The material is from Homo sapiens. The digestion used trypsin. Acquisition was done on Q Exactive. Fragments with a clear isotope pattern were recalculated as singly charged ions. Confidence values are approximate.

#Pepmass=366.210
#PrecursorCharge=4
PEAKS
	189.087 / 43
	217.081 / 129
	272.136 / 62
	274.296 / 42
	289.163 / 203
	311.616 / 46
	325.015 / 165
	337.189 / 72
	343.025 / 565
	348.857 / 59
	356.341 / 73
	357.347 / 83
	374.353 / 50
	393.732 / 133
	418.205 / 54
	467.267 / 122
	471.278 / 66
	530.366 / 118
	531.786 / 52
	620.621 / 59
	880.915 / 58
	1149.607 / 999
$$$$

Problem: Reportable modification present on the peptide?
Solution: None.

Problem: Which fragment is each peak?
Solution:
- y2, 289.163
- y3, 418.205
- y5^2, 337.189
- y6^2, 393.732
- y7^2, 467.267
- y8^2, 531.786
- y9, 1149.607
- y2-NH3, 272.136
- SE-CO internal, 189.087
- SE internal, 217.081

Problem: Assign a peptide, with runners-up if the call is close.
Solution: ALKSEFLVRENR - 0.99

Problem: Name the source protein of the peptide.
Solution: Transcriptional regulator protein Pur-beta (PURB, Q96QR8), residues 118 to 129 (not unique: other genes encoding it, 1).

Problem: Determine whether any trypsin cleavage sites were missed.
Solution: The peptide has 2, after K3 and R9.

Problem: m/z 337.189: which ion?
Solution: The peak at m/z 337.189 comes from y5^2, that is, the last 5 residues (VRENR), charge 2+.

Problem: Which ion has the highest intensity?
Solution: m/z 1149.607 is labelled y9, which refers to the last 9 residues (SEFLVRENR), charge 1+.